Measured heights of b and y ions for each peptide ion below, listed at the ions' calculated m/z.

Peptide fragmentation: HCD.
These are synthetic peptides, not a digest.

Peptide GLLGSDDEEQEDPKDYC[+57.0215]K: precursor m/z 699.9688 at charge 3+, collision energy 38
    147.113 [16.0] (y1)
    171.113 [37.5] (b2)
    284.197 [3.2] (b3)
    307.143 [32.8] (y2)
    341.218 [3.0] (b4)
    405.694 [14.5] (y6++)
    470.207 [24.1] (y3)
    585.234 [25.9] (y4)
    713.329 [10.7] (y5)
    720.801 [3.8] (y11++)
    810.381 [100.0] (y6)
    925.408 [13.1] (y7)
    1054.451 [11.1] (y8)
    1311.552 [4.2] (y10)

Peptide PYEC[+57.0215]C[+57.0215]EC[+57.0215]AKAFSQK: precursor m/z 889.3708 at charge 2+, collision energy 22
    275.171 [21.3] (y2)
    362.203 [50.4] (y3)
    390.166 [29.1] (b3)
    509.272 [25.0] (y4)
    580.309 [45.3] (y5)
    708.404 [27.3] (y6)
    759.313 [100.0] (y12++)
    1198.433 [47.1] (b9)
    1228.545 [25.8] (y10)
    1269.470 [34.5] (b10)
    1388.576 [27.0] (y11)
    1416.538 [49.6] (b11)

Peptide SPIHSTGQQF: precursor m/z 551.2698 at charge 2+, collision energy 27
    166.086 [36.0] (y1)
    185.092 [5.9] (b2)
    294.145 [23.9] (y2)
    298.176 [2.1] (b3)
    340.672 [2.0] (b7++)
    404.701 [53.2] (b8++)
    435.235 [15.7] (b4)
    468.730 [47.3] (b9++)
    507.754 [3.0] (y9++)
    522.267 [10.4] (b5)
    580.273 [1.3] (y5)
    623.315 [13.5] (b6)
    667.305 [1.7] (y6)
    680.336 [18.7] (b7)
    804.363 [3.8] (y7)
    808.395 [100.0] (b8)
    917.448 [2.6] (y8)
    936.453 [36.4] (b9)

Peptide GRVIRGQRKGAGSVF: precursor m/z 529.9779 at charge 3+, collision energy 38
    166.086 [100.0] (y1)
    214.130 [6.9] (b2)
    265.155 [12.6] (y2)
    291.695 [17.8] (b5++)
    426.282 [5.0] (b4)
    462.286 [15.1] (b8++)
    526.333 [5.5] (b9++)
    554.844 [4.3] (b10++)
    618.873 [8.3] (b12++)
    662.389 [17.3] (b13++)
    687.902 [32.3] (y13++)
    711.924 [7.6] (b14++)